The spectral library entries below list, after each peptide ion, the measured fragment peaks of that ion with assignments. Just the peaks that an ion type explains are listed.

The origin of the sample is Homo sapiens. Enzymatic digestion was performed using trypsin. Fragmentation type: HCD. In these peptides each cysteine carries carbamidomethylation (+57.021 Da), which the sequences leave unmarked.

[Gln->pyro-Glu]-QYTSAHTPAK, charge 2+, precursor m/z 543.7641
BEGIN PEAKS
110.0712 / 37 imm H,
129.1027 / 68 y1-H2O,
130.0859 / 48 y1-NH3,
136.0755 / 30 imm Y,
147.1129 / 71 y1,
218.1498 / 15 y2,
239.1148 / 11 int(HT),
247.1076 / 52 a2,
275.1050 / 12 b2,
310.1521 / 14 int(AHT),
315.2025 / 100 y3,
356.1937 / 14 y7^2+,
358.1422 / 9 b3-H2O,
376.1522 / 32 b3,
397.1811 / 9 int(TSAH),
406.7177 / 45 y8^2+,
416.2508 / 58 y4,
445.1731 / 36 b4-H2O,
534.7582 / 73 p-H2O^2+,
553.3104 / 46 y5,
624.3458 / 33 y6,
711.3783 / 38 y7,
772.3314 / 60 b7,
940.4106 / 20 b9
END PEAKS
Est. probability: 99%

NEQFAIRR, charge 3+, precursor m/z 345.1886
BEGIN PEAKS
112.0864 / 6 imm R-NH3,
120.0806 / 17 imm F,
175.1185 / 40 y1,
216.0973 / 12 a2,
222.6550 / 20 y3^2+,
226.0817 / 11 b2-H2O,
227.0654 / 11 b2-NH3,
244.0904 / 7 b2,
258.1735 / 84 y4^2+,
314.1933 / 9 y2-NH3,
331.7072 / 100 y5^2+,
387.2235 / 77 y6-NH3^2+,
395.7361 / 60 y6^2+,
427.2751 / 13 y3-NH3,
451.2516 / 19 y7-H2O^2+,
460.2567 / 41 y7^2+,
498.3134 / 19 y4-NH3,
515.3385 / 5 y4,
645.3785 / 7 y5-NH3
END PEAKS
Est. probability: 99%

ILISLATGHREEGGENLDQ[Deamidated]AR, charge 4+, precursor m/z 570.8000
BEGIN PEAKS
199.1802 / 100 a2,
227.1749 / 48 b2,
246.1563 / 39 y2,
296.1969 / 21 int(LIS-H2O),
314.2073 / 11 int(LIS),
375.1974 / 38 y3,
490.2256 / 62 y4,
647.6402 / 12 y18^3+,
685.3359 / 48 y19^3+,
717.3553 / 27 y6,
784.8596 / 32 y14^2+,
835.3744 / 48 y15^2+,
839.4298 / 35 b16^2+,
861.8962 / 11 y16-H2O^2+,
870.8939 / 64 y16^2+,
927.4359 / 20 y17^2+,
970.9572 / 60 y18^2+
END PEAKS
Est. probability: 90%

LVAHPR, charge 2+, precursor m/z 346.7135
BEGIN PEAKS
110.0713 / 2 imm H,
175.1189 / 7 y1,
181.1092 / 1 int(AH-CO),
185.1649 / 61 a2,
209.1037 / 6 int(AH),
213.1599 / 23 b2,
240.6382 / 1 y4^2+,
255.1450 / 2 y2-NH3,
272.1718 / 23 y2,
284.1987 / 1 b3,
290.1707 / 1 y5^2+,
308.1703 / 1 int(VAH),
409.2314 / 12 y3,
463.2411 / 1 y4-NH3,
480.2681 / 100 y4,
579.3376 / 10 y5
END PEAKS
Est. probability: 99%